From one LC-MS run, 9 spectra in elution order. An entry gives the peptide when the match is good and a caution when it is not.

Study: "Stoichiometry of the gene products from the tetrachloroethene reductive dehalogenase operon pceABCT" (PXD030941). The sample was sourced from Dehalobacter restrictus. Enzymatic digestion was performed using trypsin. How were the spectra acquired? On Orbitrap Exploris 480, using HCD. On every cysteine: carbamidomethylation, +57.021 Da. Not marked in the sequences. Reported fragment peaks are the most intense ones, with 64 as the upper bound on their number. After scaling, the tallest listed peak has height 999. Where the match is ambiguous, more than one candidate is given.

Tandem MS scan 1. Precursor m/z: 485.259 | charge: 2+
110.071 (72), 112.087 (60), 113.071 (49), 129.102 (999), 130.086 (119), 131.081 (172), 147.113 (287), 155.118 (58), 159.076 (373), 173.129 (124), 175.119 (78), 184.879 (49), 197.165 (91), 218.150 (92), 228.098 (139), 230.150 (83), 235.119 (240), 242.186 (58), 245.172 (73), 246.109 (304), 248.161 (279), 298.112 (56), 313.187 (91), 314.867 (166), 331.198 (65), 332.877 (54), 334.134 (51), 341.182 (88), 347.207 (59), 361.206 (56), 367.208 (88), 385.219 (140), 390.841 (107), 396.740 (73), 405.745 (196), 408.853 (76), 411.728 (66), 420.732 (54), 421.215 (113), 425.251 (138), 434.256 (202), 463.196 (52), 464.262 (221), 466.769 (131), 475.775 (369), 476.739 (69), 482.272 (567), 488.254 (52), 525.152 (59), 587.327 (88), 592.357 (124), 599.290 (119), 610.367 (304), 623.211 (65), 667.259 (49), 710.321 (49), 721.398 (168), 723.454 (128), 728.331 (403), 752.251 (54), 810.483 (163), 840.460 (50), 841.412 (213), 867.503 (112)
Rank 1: KIEN[+0.9840]HTAR (98%)
Theoretical neutral mass: 968.5039 Da; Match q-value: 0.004; From protein: Nucleotide sugar dehydrogenase (GQ588_13375, A0A857DMD6); Position in protein: 21-28; Protein's organism: Dehalobacter restrictus
Fragment matches:
110.071 72 immonium H
112.087 60 immonium R-17
113.071 49 none
129.102 999 none
130.086 119 none
131.081 172 none
147.113 287 none
155.118 58 none
159.076 373 none
173.129 124 none
175.119 78 y1
184.879 49 none
197.165 91 none
218.150 92 none
228.098 139 none
230.150 83 none
235.119 240 b4-17^2+
242.186 58 b2
245.172 73 none
246.109 304 none
248.161 279 none
298.112 56 none
313.187 91 none
314.867 166 none
331.198 65 none
332.877 54 none
334.134 51 none
341.182 88 none
347.207 59 y3
361.206 56 none
367.208 88 none
385.219 140 none
390.841 107 none
396.740 73 none
405.745 196 none
408.853 76 none
411.728 66 none
420.732 54 none
421.215 113 y7^2+
425.251 138 none
434.256 202 none
463.196 52 none
464.262 221 none
466.769 131 none
475.775 369 none
476.739 69 none
482.272 567 none
488.254 52 none
525.152 59 none
587.327 88 none
592.357 124 none
599.290 119 y5
610.367 304 none
623.211 65 none
667.259 49 none
710.321 49 y6-18
721.398 168 none
723.454 128 none
728.331 403 y6
752.251 54 none
810.483 163 none
840.460 50 none
841.412 213 y7
867.503 112 none

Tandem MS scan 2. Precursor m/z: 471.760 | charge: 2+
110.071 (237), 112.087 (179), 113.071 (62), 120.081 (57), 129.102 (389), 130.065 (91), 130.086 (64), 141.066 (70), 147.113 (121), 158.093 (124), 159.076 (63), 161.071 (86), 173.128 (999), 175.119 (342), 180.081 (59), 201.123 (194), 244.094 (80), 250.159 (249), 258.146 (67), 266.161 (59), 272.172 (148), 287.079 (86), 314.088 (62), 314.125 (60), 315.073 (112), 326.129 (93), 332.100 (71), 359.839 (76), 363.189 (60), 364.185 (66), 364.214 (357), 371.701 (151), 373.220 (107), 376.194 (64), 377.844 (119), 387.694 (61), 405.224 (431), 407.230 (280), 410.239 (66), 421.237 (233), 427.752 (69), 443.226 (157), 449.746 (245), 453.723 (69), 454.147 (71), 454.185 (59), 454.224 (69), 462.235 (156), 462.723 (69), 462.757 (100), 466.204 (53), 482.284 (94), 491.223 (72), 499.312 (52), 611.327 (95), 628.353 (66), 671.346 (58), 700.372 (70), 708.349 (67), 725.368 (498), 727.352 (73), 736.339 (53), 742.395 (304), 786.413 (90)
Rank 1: TVNEARPR (99%)
Theoretical neutral mass: 941.5043 Da; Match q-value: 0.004; From protein: RNA-binding protein (GQ588_03120, A0A857DFX5); Position in protein: 74-81; Protein's organism: Dehalobacter restrictus
Fragment matches:
110.071 237 none
112.087 179 immonium R-17
113.071 62 none
120.081 57 none
129.102 389 none
130.065 91 none
130.086 64 none
141.066 70 none
147.113 121 none
158.093 124 y1-17
159.076 63 none
161.071 86 none
173.128 999 a2
175.119 342 y1
180.081 59 none
201.123 194 b2
244.094 80 int(NE)
250.159 249 y4^2+
258.146 67 none
266.161 59 none
272.172 148 y2
287.079 86 none
314.088 62 none
314.125 60 none
315.073 112 none
326.129 93 none
332.100 71 none
359.839 76 none
363.189 60 y6-17^2+
364.185 66 none
364.214 357 none
371.701 151 y6^2+
373.220 107 none
376.194 64 b7-17^2+
377.844 119 none
387.694 61 none
405.224 431 none
407.230 280 none
410.239 66 none
421.237 233 y7^2+
427.752 69 none
443.226 157 none
449.746 245 none
453.723 69 none
454.147 71 none
454.185 59 none
454.224 69 none
462.235 156 none
462.723 69 none
462.757 100 prec-18^2+
466.204 53 none
482.284 94 y4-17
491.223 72 none
499.312 52 y4
611.327 95 y5-17
628.353 66 y5
671.346 58 b6
700.372 70 none
708.349 67 none
725.368 498 y6-17
727.352 73 none
736.339 53 none
742.395 304 y6
786.413 90 none

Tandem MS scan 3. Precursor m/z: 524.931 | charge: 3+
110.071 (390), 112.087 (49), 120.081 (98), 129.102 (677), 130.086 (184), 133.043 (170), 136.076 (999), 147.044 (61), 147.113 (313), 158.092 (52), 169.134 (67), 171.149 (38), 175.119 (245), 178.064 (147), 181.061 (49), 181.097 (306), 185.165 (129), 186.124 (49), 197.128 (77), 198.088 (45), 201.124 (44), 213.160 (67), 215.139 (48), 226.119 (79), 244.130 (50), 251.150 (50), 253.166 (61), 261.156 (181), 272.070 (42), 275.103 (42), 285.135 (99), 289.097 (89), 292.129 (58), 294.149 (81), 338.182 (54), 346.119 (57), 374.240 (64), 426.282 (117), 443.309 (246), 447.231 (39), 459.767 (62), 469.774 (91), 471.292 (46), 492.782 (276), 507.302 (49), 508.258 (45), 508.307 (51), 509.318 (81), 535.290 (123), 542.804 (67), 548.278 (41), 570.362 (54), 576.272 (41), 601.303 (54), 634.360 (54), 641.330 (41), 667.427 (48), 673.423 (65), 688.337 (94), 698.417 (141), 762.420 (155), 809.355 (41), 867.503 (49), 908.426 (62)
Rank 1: YQGGN[+0.9840]NAGHTVVINK (45%); or YQGGNN[+0.9840]AGHTVVINK (45%)
From protein: Adenylosuccinate synthetase (purA, A0A857DMI8); Position in protein: 33-47; Protein's organism: Dehalobacter restrictus
Fragment matches (first sequence):
110.071 390 immonium H
112.087 49 none
120.081 98 none
129.102 677 y1-18
130.086 184 y1-17
133.043 170 none
136.076 999 immonium Y
147.044 61 none
147.113 313 y1
158.092 52 none
169.134 67 none
171.149 38 none
175.119 245 none
178.064 147 none
181.061 49 none
181.097 306 none
185.165 129 none
186.124 49 none
197.128 77 none
198.088 45 none
201.124 44 none
213.160 67 none
215.139 48 none
226.119 79 none
244.130 50 y2-17
251.150 50 none
253.166 61 none
261.156 181 y2
272.070 42 none
275.103 42 b2-17
285.135 99 none
289.097 89 none
292.129 58 b2
294.149 81 none
338.182 54 int(HTV)
346.119 57 none
374.240 64 y3
426.282 117 none
443.309 246 none
447.231 39 none
459.767 62 none
469.774 91 y9^2+
471.292 46 none
492.782 276 none
507.302 49 none
508.258 45 none
508.307 51 none
509.318 81 none
535.290 123 none
542.804 67 none
548.278 41 none
570.362 54 none
576.272 41 none
601.303 54 none
634.360 54 none
641.330 41 y13^2+
667.427 48 none
673.423 65 y6
688.337 94 none
698.417 141 none
762.420 155 none
809.355 41 none
867.503 49 y8
908.426 62 none

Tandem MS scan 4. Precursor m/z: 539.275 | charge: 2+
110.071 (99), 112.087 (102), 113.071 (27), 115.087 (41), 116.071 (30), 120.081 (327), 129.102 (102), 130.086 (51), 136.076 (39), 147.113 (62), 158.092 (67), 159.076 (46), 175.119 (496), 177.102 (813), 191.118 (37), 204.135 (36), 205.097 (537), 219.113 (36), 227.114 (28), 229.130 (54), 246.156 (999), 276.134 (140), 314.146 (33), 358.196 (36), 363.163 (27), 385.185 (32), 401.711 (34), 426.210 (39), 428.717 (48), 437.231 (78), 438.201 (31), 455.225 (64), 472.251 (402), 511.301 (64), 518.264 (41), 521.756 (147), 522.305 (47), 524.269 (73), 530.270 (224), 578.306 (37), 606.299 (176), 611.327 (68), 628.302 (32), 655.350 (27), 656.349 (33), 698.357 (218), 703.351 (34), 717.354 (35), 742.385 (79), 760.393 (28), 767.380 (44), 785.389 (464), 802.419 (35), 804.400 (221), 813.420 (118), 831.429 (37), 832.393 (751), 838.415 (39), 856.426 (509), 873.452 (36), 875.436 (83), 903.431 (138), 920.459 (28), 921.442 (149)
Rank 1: GFASSRPEAR (99%)
Theoretical neutral mass: 1076.5363 Da; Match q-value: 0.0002; From protein: Small ribosomal subunit protein uS4 (rpsD, A0A857DGL1); Position in protein: 109-118; Protein's organism: Dehalobacter restrictus
Fragment matches:
110.071 99 none
112.087 102 immonium R-17
113.071 27 none
115.087 41 none
116.071 30 none
120.081 327 immonium F
129.102 102 none
130.086 51 none
136.076 39 none
147.113 62 none
158.092 67 y1-17
159.076 46 int(AS)
175.119 496 y1
177.102 813 a2
191.118 37 int(FA-28)
204.135 36 none
205.097 537 b2
219.113 36 int(FA)
227.114 28 none
229.130 54 y2-17
246.156 999 y2
276.134 140 b3
314.146 33 none
358.196 36 y6^2+
363.163 27 b4
385.185 32 none
401.711 34 y7^2+
426.210 39 none
428.717 48 y8-17^2+
437.231 78 y8^2+
438.201 31 none
455.225 64 y4-17
472.251 402 y4
511.301 64 none
518.264 41 none
521.756 147 none
522.305 47 none
524.269 73 none
530.270 224 prec-18^2+
578.306 37 a6
606.299 176 b6
611.327 68 y5-17
628.302 32 none
655.350 27 none
656.349 33 none
698.357 218 y6-17
703.351 34 b7
717.354 35 none
742.385 79 none
760.393 28 none
767.380 44 none
785.389 464 y7-17
802.419 35 y7
804.400 221 a8
813.420 118 none
831.429 37 none
832.393 751 b8
838.415 39 none
856.426 509 y8-17
873.452 36 y8
875.436 83 a9
903.431 138 b9
920.459 28 none
921.442 149 none

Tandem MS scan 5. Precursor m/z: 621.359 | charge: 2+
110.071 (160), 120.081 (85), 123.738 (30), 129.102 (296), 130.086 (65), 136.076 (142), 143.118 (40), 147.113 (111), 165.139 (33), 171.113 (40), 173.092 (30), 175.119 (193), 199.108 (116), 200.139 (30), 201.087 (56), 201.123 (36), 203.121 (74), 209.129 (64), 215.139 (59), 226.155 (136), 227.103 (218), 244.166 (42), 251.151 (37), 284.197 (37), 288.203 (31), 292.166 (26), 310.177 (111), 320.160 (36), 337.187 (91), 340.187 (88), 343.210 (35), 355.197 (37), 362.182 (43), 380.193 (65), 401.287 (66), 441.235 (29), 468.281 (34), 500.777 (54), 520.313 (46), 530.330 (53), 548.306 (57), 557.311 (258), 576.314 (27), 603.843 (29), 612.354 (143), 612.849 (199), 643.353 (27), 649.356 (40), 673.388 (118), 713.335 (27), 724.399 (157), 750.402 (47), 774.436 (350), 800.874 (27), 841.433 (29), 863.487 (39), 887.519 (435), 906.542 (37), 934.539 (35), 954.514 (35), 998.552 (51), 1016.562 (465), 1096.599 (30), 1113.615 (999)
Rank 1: KPELTE[+14.0157]ELIR (85%)
Theoretical neutral mass: 1240.7027 Da; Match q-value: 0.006
Fragment matches:
110.071 160 none
120.081 85 none
123.738 30 none
129.102 296 none
130.086 65 none
136.076 142 none
143.118 40 none
147.113 111 none
165.139 33 none
171.113 40 none
173.092 30 none
175.119 193 y1
199.108 116 int(PE-28)
200.139 30 none
201.087 56 none
201.123 36 none
203.121 74 none
209.129 64 b2-17
215.139 59 int(LT)
226.155 136 b2
227.103 218 int(PE)
244.166 42 none
251.151 37 none
284.197 37 none
288.203 31 y2
292.166 26 none
310.177 111 none
320.160 36 none
337.187 91 b3-18
340.187 88 int(PEL)
343.210 35 none
355.197 37 b3
362.182 43 none
380.193 65 none
401.287 66 y3
441.235 29 int(PELT)
468.281 34 b4
500.777 54 none
520.313 46 none
530.330 53 y4
548.306 57 y9-18^2+
557.311 258 y9^2+
576.314 27 none
603.843 29 none
612.354 143 prec-18^2+
612.849 199 prec-17^2+
643.353 27 none
649.356 40 none
673.388 118 y5
713.335 27 int(PELTE[+14.0157]E)
724.399 157 none
750.402 47 none
774.436 350 y6
800.874 27 none
841.433 29 b7
863.487 39 none
887.519 435 y7
906.542 37 none
934.539 35 none
954.514 35 b8
998.552 51 y8-18
1016.562 465 y8
1096.599 30 y9-17
1113.615 999 y9

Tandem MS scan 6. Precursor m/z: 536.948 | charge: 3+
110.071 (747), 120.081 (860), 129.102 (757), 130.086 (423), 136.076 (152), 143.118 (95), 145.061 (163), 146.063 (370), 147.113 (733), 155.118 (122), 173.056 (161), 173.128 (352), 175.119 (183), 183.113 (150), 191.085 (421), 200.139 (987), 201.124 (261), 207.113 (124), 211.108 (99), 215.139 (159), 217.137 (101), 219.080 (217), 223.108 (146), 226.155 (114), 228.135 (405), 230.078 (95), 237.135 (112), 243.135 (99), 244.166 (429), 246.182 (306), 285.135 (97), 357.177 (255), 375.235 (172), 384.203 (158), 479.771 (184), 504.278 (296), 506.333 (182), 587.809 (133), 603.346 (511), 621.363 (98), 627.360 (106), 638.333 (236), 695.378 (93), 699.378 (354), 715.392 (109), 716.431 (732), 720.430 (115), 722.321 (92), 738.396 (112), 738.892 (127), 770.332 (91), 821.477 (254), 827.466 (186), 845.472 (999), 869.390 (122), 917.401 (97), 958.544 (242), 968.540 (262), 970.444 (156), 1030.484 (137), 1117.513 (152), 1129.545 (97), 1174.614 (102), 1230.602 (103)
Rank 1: MSLTSEHTVDFLVK selected as M+2 (99%)
Theoretical neutral mass: 1605.8072 Da; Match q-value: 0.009; From protein: Trigger factor (tig, A0A857DJN7); Position in protein: 411-424; Protein's organism: Dehalobacter restrictus
Fragment matches:
110.071 747 immonium H
120.081 860 immonium F
129.102 757 y1-18
130.086 423 y1-17
136.076 152 none
143.118 95 none
145.061 163 none
146.063 370 none
147.113 733 y1
155.118 122 none
173.056 161 none
173.128 352 none
175.119 183 none
183.113 150 none
191.085 421 a2
200.139 987 none
201.124 261 none
207.113 124 none
211.108 99 none
215.139 159 none
217.137 101 none
219.080 217 b2
223.108 146 none
226.155 114 none
228.135 405 none
230.078 95 none
237.135 112 none
243.135 99 none
244.166 429 none
246.182 306 y2
285.135 97 none
357.177 255 none
375.235 172 none
384.203 158 none
479.771 184 y8^2+
504.278 296 none
506.333 182 y4
587.809 133 y10^2+
603.346 511 y5-18
621.363 98 y5
627.360 106 none
638.333 236 y11^2+
695.378 93 none
699.378 354 none
715.392 109 none
716.431 732 none
720.430 115 y6
722.321 92 none
738.396 112 y13^2+
738.892 127 y13^2+ isotope
770.332 91 none
821.477 254 y7
827.466 186 none
845.472 999 none
869.390 122 b8-18
917.401 97 none
958.544 242 y8
968.540 262 none
970.444 156 none
1030.484 137 none
1117.513 152 none
1129.545 97 none
1174.614 102 y10
1230.602 103 none

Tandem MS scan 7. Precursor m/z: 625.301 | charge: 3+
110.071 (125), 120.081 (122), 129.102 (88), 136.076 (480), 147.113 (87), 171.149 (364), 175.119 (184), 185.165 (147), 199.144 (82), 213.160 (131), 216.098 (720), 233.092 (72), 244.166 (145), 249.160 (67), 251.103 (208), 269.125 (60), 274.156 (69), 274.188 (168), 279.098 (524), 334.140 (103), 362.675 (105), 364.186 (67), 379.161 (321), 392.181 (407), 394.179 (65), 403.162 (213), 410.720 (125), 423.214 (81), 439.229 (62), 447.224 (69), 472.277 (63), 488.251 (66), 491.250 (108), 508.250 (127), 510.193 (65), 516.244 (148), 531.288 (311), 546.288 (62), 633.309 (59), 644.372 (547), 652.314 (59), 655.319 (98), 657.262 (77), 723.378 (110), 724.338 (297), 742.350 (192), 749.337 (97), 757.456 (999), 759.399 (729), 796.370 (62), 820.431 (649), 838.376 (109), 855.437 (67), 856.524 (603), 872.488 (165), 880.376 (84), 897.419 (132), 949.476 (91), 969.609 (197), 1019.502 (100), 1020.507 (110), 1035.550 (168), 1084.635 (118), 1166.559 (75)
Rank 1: VVN[+0.9840]GEAHFWTWGDNLK (60%)
Fragment matches:
110.071 125 immonium H
120.081 122 immonium F
129.102 88 y1-18
136.076 480 none
147.113 87 y1
171.149 364 a2
175.119 184 none
185.165 147 none
199.144 82 b2
213.160 131 none
216.098 720 none
233.092 72 none
244.166 145 none
249.160 67 none
251.103 208 none
269.125 60 none
274.156 69 none
274.188 168 none
279.098 524 none
334.140 103 none
362.675 105 none
364.186 67 none
379.161 321 none
392.181 407 none
394.179 65 none
403.162 213 none
410.720 125 none
423.214 81 none
439.229 62 none
447.224 69 none
472.277 63 none
488.251 66 none
491.250 108 none
508.250 127 none
510.193 65 none
516.244 148 none
531.288 311 none
546.288 62 y5
633.309 59 none
644.372 547 none
652.314 59 y10^2+
655.319 98 none
657.262 77 none
723.378 110 none
724.338 297 none
742.350 192 none
749.337 97 none
757.456 999 none
759.399 729 none
796.370 62 none
820.431 649 none
838.376 109 y14^2+
855.437 67 none
856.524 603 none
872.488 165 none
880.376 84 none
897.419 132 none
949.476 91 none
969.609 197 none
1019.502 100 y8
1020.507 110 y8 isotope
1035.550 168 none
1084.635 118 none
1166.559 75 y9

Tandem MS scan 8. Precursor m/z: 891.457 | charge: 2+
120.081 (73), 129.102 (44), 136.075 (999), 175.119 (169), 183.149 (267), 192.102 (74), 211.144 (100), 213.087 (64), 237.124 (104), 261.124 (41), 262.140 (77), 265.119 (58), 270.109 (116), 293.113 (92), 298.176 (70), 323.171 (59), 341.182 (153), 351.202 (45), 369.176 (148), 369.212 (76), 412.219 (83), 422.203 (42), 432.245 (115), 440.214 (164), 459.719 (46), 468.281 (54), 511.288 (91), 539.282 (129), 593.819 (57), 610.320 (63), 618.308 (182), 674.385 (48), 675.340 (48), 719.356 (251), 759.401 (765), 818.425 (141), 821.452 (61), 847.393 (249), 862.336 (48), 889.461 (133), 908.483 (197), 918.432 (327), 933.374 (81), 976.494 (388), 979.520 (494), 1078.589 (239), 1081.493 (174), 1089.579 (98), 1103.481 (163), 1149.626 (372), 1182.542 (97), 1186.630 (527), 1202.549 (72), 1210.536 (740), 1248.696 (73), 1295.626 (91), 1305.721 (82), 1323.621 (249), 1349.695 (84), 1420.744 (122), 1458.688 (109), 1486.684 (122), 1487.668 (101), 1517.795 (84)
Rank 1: YTPN[+0.9840]GVAVASFTLAVDR (90%)
Theoretical neutral mass: 1780.8996 Da; From protein: Single-stranded DNA-binding protein (ssb, A0A857DN77); Position in protein: 19-35; Protein's organism: Dehalobacter restrictus
Fragment matches:
120.081 73 immonium F
129.102 44 none
136.075 999 immonium Y
175.119 169 y1
183.149 267 none
192.102 74 none
211.144 100 none
213.087 64 none
237.124 104 a2
261.124 41 none
262.140 77 none
265.119 58 b2
270.109 116 int(PN[+0.9840]G)
293.113 92 none
298.176 70 none
323.171 59 none
341.182 153 none
351.202 45 none
369.176 148 int(PN[+0.9840]GV)
369.212 76 none
412.219 83 none
422.203 42 none
432.245 115 none
440.214 164 int(PN[+0.9840]GVA)
459.719 46 none
468.281 54 none
511.288 91 none
539.282 129 int(PN[+0.9840]GVAV)
593.819 57 none
610.320 63 none
618.308 182 none
674.385 48 y6
675.340 48 none
719.356 251 none
759.401 765 y15^2+
818.425 141 none
821.452 61 y7
847.393 249 none
862.336 48 none
889.461 133 none
908.483 197 y8
918.432 327 none
933.374 81 none
976.494 388 none
979.520 494 y9
1078.589 239 y10
1081.493 174 none
1089.579 98 none
1103.481 163 none
1149.626 372 y11
1182.542 97 none
1186.630 527 none
1202.549 72 none
1210.536 740 none
1248.696 73 y12
1295.626 91 none
1305.721 82 y13
1323.621 249 none
1349.695 84 none
1420.744 122 y14
1458.688 109 none
1486.684 122 none
1487.668 101 none
1517.795 84 y15

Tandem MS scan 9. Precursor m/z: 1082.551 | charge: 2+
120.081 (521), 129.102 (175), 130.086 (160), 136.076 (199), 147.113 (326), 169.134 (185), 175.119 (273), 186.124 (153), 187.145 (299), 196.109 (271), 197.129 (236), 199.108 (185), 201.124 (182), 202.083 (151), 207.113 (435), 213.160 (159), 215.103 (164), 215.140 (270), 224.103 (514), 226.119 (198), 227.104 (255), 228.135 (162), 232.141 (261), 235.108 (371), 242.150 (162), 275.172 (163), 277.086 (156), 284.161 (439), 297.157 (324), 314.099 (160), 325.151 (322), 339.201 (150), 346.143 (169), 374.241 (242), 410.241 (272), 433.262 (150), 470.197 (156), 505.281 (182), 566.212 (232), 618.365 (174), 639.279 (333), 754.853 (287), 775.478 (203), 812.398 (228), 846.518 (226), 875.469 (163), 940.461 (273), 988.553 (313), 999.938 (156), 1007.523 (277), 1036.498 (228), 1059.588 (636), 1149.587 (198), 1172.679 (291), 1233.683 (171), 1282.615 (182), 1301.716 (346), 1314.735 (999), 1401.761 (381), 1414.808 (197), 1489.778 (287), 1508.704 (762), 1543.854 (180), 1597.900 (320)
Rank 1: SFEDSPVSPEQ[+0.9840]LAGMLTLIK selected as M+1 (50%)
Fragment matches:
120.081 521 immonium F
129.102 175 y1-18
130.086 160 y1-17
136.076 199 none
147.113 326 y1
169.134 185 none
175.119 273 none
186.124 153 none
187.145 299 none
196.109 271 none
197.129 236 none
199.108 185 none
201.124 182 none
202.083 151 none
207.113 435 a2
213.160 159 none
215.103 164 none
215.140 270 none
224.103 514 none
226.119 198 none
227.104 255 none
228.135 162 none
232.141 261 none
235.108 371 b2
242.150 162 int(LAG)
275.172 163 none
277.086 156 none
284.161 439 int(SPV)
297.157 324 none
314.099 160 none
325.151 322 none
339.201 150 none
346.143 169 b3-18
374.241 242 none
410.241 272 none
433.262 150 none
470.197 156 none
505.281 182 none
566.212 232 b5
618.365 174 none
639.279 333 none
754.853 287 none
775.478 203 y7
812.398 228 none
846.518 226 y8
875.469 163 none
940.461 273 none
988.553 313 none
999.938 156 none
1007.523 277 none
1036.498 228 none
1059.588 636 none
1149.587 198 none
1172.679 291 none
1233.683 171 none
1282.615 182 none
1301.716 346 none
1314.735 999 y12
1401.761 381 y13
1414.808 197 none
1489.778 287 none
1508.704 762 none
1543.854 180 none
1597.900 320 y15